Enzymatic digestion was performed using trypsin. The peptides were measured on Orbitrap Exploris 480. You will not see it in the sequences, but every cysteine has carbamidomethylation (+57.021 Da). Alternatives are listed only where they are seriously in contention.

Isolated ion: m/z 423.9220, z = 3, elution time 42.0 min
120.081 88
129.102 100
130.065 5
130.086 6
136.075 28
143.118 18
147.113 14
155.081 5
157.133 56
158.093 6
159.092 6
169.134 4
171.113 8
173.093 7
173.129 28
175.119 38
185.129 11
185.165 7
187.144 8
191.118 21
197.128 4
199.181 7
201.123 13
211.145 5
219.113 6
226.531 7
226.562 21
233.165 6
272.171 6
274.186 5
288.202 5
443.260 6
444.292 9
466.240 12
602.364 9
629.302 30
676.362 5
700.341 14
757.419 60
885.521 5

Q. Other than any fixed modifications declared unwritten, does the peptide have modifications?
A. No, nothing to report.

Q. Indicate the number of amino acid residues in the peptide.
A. It has 12 residues.

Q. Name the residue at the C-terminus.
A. Residue: arginine (R).

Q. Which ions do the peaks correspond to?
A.
157.133 a2
158.093 y1-NH3
175.119 y1
185.129 b2
274.186 y2
443.260 y8++
444.292 y4
757.419 y7
885.521 y8

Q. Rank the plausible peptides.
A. AISLKPTDGLVR (confidence 99%)